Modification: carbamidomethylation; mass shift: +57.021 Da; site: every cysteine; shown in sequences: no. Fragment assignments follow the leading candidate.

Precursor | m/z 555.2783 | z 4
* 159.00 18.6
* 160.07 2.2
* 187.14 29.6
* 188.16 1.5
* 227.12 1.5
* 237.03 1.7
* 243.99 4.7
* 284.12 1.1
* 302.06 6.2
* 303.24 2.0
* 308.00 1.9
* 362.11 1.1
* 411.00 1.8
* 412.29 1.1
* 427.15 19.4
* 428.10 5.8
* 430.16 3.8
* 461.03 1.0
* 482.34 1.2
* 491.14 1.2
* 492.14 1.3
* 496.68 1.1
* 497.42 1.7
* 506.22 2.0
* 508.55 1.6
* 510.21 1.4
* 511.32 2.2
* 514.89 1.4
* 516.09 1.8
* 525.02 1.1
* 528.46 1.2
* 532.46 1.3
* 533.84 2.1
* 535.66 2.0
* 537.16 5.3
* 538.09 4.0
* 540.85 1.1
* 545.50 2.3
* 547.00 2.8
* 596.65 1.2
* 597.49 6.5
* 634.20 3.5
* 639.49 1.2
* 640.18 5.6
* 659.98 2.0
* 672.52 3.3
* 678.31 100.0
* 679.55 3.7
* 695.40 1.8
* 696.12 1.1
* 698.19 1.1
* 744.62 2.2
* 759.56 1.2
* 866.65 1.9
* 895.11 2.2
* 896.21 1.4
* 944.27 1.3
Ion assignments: [(159.00, "a2"), (187.14, "b2"), (302.06, "b3"), (430.16, "b4"), (506.22, "b11-H2O++"), (744.62, "y15++"), (895.11, "y18++")]
Sequence: SVDQGEDVAAGKQSSAKQEGVK
Probability correct: 0.90
Mods: none
Mass error: -1.5 ppm
Intensity explained: 23%
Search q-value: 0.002
From protein: PDZ domain-containing protein 8 (Pdzd8, B9EJ80)
Location: 631-652

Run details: The biological source of the sample is Mus musculus. Sample details: strain: Neuro2A; material: anti-FLAG immunoprecipitate from whole cell extract; extract: anti-FLAG affinity purification, SDS-PAGE. Protein digestion was performed with trypsin. Instrument of acquisition: LTQ Orbitrap. Low-resolution MS/MS; allow 0.5 m/z on fragment masses.